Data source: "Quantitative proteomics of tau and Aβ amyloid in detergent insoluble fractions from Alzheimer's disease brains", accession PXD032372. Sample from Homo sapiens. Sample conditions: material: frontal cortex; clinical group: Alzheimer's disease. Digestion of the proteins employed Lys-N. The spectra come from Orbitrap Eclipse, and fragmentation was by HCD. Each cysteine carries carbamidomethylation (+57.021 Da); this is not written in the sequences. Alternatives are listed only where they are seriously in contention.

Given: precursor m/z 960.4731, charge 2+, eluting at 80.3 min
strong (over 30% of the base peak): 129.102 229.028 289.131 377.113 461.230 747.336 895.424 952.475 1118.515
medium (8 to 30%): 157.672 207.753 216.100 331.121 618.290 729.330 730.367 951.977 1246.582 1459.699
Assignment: KCSELEEELKNVTNNL 90%
PTMs: only the fixed ones; Mass error: +0.5 ppm; Bond coverage: 6 of 15; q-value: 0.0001; Protein match: Tropomyosin alpha-3 chain (TPM3, P06753); Location: 190-205; Taxon: Homo sapiens; Neutral mass: 1918.932 Da; Residues whose order the peaks leave open: K1-C2, S3-L5, E7-L9, N11-V12, T13-L16
Peaks accounted for:
289.131	b2
377.113	int. CSE
461.230	y4
618.290	b5
729.330	b6-H2O
730.367	b12++
747.336	b6
951.977	precursor-NH3++
1118.515	b9
1246.582	b10
1459.699	b12